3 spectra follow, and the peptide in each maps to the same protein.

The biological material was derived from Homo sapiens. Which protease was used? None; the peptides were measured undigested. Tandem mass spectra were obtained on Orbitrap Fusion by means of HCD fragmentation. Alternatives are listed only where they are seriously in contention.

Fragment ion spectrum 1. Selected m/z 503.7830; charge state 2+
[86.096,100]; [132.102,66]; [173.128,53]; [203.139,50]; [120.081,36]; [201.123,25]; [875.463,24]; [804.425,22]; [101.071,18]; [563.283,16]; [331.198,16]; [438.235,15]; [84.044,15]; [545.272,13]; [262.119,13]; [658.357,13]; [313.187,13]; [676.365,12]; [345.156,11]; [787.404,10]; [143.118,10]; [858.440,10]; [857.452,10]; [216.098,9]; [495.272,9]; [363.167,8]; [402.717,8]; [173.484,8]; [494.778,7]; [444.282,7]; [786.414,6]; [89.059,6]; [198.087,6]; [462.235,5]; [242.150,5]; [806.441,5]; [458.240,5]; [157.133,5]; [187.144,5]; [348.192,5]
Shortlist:
- SLFNTIQAL (high, 99%)
Identified fragments:
| m/z | ion |
|---|---|
| 86.10 | Imm-L/I |
| 132.10 | y1 |
| 173.13 | a2 |
| 203.14 | y2 |
| 120.08 | Imm-F |
| 201.12 | b2 |
| 875.46 | b8 |
| 804.43 | b7 |
| 101.07 | Imm-Q |
| 563.28 | b5 |
| 331.20 | y3 |
| 84.04 | Imm-Q-NH3 |
| 545.27 | b5-H2O |
| 262.12 | FN internal |
| 658.36 | b6-H2O |
| 313.19 | y3-H2O |
| 676.37 | b6 |
| 345.16 | FNT-H2O internal |
| 787.40 | b7-NH3 |
| 858.44 | b8-NH3 |
| 857.45 | b8-H2O |
| 216.10 | NT internal |
| 495.27 | p-NH3++ |
| 363.17 | FNT internal |
| 494.78 | p-H2O++ |
| 444.28 | y4 |
| 786.41 | b7-H2O |
| 198.09 | NT-H2O internal |
| 462.24 | b4 |
| 242.15 | IQ internal |
| 806.44 | y7 |
| 348.19 | b3 |

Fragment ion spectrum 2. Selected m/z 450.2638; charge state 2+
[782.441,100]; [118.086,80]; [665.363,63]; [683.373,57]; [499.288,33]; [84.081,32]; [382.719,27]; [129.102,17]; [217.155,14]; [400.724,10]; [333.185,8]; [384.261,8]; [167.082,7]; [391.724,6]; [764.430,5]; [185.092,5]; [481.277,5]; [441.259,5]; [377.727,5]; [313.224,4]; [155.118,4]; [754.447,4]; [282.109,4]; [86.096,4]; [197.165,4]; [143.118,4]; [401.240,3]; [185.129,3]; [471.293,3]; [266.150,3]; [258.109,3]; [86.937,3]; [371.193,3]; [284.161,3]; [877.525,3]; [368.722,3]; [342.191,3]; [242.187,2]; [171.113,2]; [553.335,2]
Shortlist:
- KLAADPSVV (high, 99%)
Identified fragments:
| m/z | ion |
|---|---|
| 782.44 | b8 |
| 118.09 | y1 |
| 665.36 | b7-H2O |
| 683.37 | b7 |
| 499.29 | b5 |
| 84.08 | Imm-K-NH3 |
| 382.72 | b8-H2O++ |
| 217.16 | y2 |
| 333.19 | b7-H2O++ |
| 384.26 | b4 |
| 167.08 | PS-H2O internal |
| 391.72 | b8++ |
| 764.43 | b8-H2O |
| 185.09 | PS internal |
| 481.28 | b5-H2O |
| 441.26 | p-H2O++ |
| 313.22 | b3 |
| 754.45 | a8 |
| 86.10 | Imm-L/I |
| 401.24 | y4 |
| 185.13 | LA internal |
| 471.29 | a5 |
| 266.15 | PSV-H2O internal |
| 258.11 | AAD internal |
| 371.19 | LAAD internal |
| 284.16 | PSV internal |
| 342.19 | b7++ |
| 242.19 | b2 |

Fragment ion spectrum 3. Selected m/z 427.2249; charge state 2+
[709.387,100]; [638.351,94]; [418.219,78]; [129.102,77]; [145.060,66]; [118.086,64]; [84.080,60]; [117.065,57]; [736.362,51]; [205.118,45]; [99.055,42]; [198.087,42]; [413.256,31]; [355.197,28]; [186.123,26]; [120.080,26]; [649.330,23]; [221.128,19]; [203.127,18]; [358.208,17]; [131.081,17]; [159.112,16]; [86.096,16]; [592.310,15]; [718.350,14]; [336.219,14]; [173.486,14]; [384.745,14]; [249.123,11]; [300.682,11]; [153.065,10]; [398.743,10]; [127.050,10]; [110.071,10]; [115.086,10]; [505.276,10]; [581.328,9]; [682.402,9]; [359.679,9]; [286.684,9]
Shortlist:
- GSAGKTFSV (high, 99%)
Identified fragments:
| m/z | ion |
|---|---|
| 709.39 | y7 |
| 638.35 | y6 |
| 418.22 | p-H2O++ |
| 145.06 | b2 |
| 118.09 | y1 |
| 84.08 | Imm-K-NH3 |
| 117.07 | a2 |
| 736.36 | b8 |
| 205.12 | y2 |
| 198.09 | b3-H2O |
| 355.20 | y7++ |
| 186.12 | GK internal |
| 120.08 | Imm-F |
| 649.33 | b7 |
| 221.13 | TF-CO internal |
| 358.21 | AGKT internal |
| 718.35 | b8-H2O |
| 249.12 | TF internal |
| 127.05 | b2-H2O |
| 581.33 | y5 |
| 359.68 | b8-H2O++ |

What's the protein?
Kynurenine--oxoglutarate transaminase 3 (KYAT3, Q6YP21).

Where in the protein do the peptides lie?
KLAADPSVV (58-66), SLFNTIQAL (137-145), GSAGKTFSV (276-284).

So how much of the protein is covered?
27 of the 454 residues, or 6%.